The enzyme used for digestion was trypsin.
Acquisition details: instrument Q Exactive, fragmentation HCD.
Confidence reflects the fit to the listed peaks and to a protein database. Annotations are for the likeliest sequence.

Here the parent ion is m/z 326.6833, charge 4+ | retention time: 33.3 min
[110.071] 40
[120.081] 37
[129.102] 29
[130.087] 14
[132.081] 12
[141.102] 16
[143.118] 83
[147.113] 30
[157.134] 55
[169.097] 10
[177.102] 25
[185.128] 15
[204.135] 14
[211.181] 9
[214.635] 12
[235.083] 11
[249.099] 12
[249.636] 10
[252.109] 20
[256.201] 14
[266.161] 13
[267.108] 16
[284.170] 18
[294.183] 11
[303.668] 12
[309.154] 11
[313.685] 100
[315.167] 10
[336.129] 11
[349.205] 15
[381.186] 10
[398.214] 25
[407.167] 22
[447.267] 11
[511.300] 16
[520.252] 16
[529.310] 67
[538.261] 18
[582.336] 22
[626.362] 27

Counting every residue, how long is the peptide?
It has 12 residues.

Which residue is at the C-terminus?
The residue is lysine (K).

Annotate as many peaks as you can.
ion	m/z
immonium H	110.071
y(1)-18	129.102
y(1)-17	130.087
y(1)	147.113
a(2)	157.134
b(2)	185.128
y(2)-18	266.161
y(2)	284.170
y(3)-17	381.186
y(3)	398.214
y(4)	511.300
b(5)-18	520.252
b(5)	538.261
y(5)	582.336

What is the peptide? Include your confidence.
{"ALEHSALAINHK": "firm, 99%"}

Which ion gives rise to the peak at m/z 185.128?
The signal at m/z 185.128 corresponds to b(2), namely the first 2 residues (AL), charge 1+.

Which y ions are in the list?
y1, y2, y3, y4 and y5.